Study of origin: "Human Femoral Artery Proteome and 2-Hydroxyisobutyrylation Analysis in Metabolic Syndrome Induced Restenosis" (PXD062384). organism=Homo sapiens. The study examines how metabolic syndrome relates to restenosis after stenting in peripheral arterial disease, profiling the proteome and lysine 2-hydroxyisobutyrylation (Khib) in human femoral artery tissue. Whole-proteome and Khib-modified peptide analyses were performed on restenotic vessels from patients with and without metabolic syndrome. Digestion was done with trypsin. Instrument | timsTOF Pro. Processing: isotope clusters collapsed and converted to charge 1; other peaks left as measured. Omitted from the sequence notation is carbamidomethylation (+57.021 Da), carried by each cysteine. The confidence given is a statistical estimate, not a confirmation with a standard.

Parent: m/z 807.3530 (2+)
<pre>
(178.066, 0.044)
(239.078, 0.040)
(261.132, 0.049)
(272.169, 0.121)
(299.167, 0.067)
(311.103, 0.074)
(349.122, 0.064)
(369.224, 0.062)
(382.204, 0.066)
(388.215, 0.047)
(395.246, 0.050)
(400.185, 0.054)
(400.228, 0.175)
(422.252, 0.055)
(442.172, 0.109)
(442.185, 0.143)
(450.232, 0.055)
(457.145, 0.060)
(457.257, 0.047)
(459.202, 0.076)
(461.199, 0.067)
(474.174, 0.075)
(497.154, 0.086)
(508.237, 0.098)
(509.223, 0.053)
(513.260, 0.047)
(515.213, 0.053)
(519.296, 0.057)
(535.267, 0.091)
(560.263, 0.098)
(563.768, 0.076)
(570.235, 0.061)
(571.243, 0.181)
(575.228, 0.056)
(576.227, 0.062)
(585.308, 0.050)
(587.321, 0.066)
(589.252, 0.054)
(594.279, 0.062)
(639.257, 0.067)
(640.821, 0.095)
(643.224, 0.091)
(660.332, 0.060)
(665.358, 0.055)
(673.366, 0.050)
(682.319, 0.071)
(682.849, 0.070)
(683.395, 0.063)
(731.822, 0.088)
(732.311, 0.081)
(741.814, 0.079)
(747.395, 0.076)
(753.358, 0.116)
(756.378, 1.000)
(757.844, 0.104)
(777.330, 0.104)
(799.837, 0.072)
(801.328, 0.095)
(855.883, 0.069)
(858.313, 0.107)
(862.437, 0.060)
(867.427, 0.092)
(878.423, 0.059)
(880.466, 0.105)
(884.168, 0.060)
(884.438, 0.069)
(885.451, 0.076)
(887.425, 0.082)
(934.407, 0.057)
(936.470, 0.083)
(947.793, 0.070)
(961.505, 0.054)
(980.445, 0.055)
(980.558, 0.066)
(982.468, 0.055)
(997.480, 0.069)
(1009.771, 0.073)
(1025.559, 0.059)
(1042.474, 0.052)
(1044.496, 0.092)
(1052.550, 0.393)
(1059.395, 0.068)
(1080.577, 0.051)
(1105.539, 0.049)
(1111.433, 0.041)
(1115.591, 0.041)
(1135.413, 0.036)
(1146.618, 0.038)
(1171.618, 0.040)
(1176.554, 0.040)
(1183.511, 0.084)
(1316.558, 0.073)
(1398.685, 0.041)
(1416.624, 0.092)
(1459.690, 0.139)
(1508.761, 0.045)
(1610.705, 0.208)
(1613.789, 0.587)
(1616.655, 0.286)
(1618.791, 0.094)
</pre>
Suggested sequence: (pyro)-QSWGQCQPVCQPR (high, 99%)
PTMs: cyclisation to pyroglutamate on the N-terminus
Calculated monoisotopic mass: 1612.6875 Da
Bond coverage: 7 of 12
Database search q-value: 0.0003
Neutral mass: 1612.691 Da
Identified fragments: 272.169 y2 | 400.228 y3 | 442.172 b4 | 560.263 y4 | 570.235 b5 | 756.378 y6 | 858.313 b7 | 867.427 y7-17 | 884.438 y7